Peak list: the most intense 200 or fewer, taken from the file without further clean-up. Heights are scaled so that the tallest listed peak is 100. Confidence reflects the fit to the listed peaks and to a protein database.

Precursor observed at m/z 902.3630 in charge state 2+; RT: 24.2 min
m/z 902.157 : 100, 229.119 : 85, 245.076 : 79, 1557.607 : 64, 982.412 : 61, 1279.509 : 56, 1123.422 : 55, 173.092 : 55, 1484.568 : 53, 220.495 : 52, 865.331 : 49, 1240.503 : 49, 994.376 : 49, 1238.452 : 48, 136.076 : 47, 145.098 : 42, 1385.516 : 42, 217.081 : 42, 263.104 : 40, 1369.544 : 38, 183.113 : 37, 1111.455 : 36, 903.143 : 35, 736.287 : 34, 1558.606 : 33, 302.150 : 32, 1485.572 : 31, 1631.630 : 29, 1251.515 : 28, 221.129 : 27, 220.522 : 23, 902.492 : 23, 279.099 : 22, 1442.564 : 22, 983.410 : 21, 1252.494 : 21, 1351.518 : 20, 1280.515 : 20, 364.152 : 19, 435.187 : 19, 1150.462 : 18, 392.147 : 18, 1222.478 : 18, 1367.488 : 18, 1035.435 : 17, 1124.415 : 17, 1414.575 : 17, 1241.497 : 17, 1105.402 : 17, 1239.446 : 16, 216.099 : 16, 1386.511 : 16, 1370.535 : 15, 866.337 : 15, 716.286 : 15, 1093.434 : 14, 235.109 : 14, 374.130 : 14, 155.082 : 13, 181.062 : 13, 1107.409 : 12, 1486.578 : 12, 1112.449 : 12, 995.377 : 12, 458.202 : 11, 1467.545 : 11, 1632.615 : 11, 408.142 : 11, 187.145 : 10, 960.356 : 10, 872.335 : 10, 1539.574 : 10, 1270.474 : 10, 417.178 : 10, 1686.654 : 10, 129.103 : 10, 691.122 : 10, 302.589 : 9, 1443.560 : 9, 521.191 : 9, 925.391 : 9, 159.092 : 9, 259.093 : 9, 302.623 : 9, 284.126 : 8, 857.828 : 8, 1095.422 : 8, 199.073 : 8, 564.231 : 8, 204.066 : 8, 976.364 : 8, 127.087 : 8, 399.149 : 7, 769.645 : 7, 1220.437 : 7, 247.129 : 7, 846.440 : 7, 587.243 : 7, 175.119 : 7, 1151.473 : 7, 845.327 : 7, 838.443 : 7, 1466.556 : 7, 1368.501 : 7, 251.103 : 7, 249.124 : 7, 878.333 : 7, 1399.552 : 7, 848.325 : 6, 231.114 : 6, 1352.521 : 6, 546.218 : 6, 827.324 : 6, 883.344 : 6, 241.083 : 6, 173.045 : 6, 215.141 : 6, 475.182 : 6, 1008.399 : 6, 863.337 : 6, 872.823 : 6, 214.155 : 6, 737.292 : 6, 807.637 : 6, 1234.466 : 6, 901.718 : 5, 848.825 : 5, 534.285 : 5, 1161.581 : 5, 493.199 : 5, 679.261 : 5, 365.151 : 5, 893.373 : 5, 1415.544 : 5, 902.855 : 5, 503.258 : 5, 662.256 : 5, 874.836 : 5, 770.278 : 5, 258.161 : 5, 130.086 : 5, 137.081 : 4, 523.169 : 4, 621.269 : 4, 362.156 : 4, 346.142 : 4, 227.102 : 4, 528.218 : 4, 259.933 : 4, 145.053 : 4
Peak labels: 136.08 [immonium Y], 137.08 [immonium Y iso1], 145.10 [a2], 155.08 [b2-18], 173.09 [b2], 217.08 [internal DE-28], 221.13 [internal TF-28], 229.12 [y2-18], 231.11 [internal TF-18], 235.11 [internal FD-28], 241.08 [internal EE-18], 245.08 [internal DE], 247.13 [y2], 249.12 [internal TF], 251.10 [internal YD-28], 259.09 [internal EE], 263.10 [internal FD], 279.10 [internal YD], 302.15 [b3-18], 346.14 [internal TFD-18], 362.16 [y3], 364.15 [internal TFD], 392.15 [internal FDE], 408.14 [internal DEY], 417.18 [b4-18], 435.19 [b4], 458.20 [internal EGRD], 521.19 [internal FDEE], 523.17 [internal DEYD], 546.22 [b5-18], 564.23 [b5], 925.39 [y7], 982.41 [y8], 983.41 [y8 iso1], 1035.44 [b9], 1111.46 [y9], 1112.45 [y9 iso1], 1150.46 [b10], 1151.47 [b10 iso1], 1222.48 [y10-18], 1240.50 [y10], 1241.50 [y10 iso1], 1251.52 [a11], 1279.51 [b11], 1280.52 [b11 iso1], 1351.52 [y11-18], 1352.52 [y11-18 iso1], 1369.54 [y11], 1414.58 [a12], 1442.56 [b12], 1443.56 [b12 iso1], 1466.56 [y12-18], 1467.55 [y12-17], 1484.57 [y12], 1485.57 [y12 iso1], 1486.58 [y12 iso2], 1557.61 [b13], 1558.61 [b13 iso1], 1631.63 [y13], 1686.65 [b14]
Peptide: ATFDEEEGRDEYDEV (almost certain, 99%)
Modified residues: none | Chemical formula: C75H106N18O34 | Theoretical neutral mass: 1802.7119 Da | Matched intensity: 54% | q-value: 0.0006 | Measured neutral mass: 1802.711 Da

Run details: Protein cleavage by trypsin. Instrument: Q Exactive HF (fragmentation by HCD).